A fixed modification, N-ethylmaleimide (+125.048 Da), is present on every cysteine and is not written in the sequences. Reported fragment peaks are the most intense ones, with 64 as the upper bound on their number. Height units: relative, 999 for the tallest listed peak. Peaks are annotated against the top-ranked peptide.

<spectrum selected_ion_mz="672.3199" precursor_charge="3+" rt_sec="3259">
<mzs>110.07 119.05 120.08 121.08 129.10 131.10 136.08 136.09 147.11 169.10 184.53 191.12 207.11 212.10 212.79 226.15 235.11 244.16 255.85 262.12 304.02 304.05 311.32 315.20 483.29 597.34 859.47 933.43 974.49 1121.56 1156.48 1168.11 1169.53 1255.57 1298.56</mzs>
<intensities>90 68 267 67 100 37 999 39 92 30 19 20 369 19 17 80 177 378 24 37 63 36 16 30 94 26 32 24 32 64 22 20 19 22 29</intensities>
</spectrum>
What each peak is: 147.11 y1; 244.16 y2; 315.20 y3; 483.29 y5; 597.34 y6; 859.47 y8; 974.49 y9; 1121.56 y10; 235.11 b2; 1156.48 b9; 129.10 y1-H2O; 226.15 y2-H2O; 207.11 a2; 169.10 internal PA; 212.10 internal NP; 262.12 internal FN; 110.07 immonium H; 120.08 immonium F; 136.08 immonium Y
Likeliest peptide: YAFNFNHFDYVNPAAPK
Confidence: 0.99
PTMs: none | Chemical formula: C97H127N23O25 | Precursor error: +0.3 ppm | Matched intensity: 85% | Cleavages seen: 9 of 16 | Protein's organism: Escherichia coli

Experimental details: organism=Escherichia coli. Conditions of this sample: material: periplasmic proteins; medium: M9 medium; mixed: unlabeled and 15N-labeled cells; fraction: 7. Protein digestion was performed with trypsin. Recorded with HCD fragmentation (instrument: Q Exactive).